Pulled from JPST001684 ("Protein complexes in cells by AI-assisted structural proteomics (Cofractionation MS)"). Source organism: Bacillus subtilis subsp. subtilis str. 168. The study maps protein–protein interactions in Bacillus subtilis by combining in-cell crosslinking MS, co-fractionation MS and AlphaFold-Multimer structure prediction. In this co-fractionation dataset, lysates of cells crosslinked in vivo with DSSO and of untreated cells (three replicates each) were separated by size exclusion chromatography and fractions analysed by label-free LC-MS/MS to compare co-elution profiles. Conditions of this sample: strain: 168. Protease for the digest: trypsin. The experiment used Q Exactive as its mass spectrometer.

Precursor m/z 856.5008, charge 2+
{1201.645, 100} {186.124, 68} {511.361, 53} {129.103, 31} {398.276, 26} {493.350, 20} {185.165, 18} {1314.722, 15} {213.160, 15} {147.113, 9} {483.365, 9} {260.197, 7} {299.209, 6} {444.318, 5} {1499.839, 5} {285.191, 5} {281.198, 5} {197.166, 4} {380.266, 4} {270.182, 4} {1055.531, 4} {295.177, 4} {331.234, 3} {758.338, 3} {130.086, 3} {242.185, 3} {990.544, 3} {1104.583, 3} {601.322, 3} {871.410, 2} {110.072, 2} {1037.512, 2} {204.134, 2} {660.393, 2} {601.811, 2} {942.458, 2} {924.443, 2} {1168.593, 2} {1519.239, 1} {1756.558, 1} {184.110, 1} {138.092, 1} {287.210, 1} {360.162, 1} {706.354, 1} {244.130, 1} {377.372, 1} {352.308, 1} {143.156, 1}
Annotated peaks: y1-H2O at 129.103 | y1-NH3 at 130.086 | y1 at 147.113 | a2 at 185.165 | int. GK at 186.124 | b2 at 213.160 | a3 at 242.185 | y2 at 260.197 | b3 at 270.182 | int. VGK at 285.191 | int. GKL at 299.209 | y3 at 331.234 | b4-H2O at 380.266 | b4 at 398.276 | y4 at 444.318 | a5 at 483.365 | b5-H2O at 493.350 | b5 at 511.361 | y12++ at 601.322 | y6 at 660.393 | y10 at 990.544 | y11 at 1104.583 | y12 at 1201.645 | y13 at 1314.722 | y15 at 1499.839
First choice: LVGKLPNGTTATDLALK (confidence 0.99)
Chemical formula: C76H134N20O24
Calculated mass: 1710.9880 Da
Explained intensity: 90%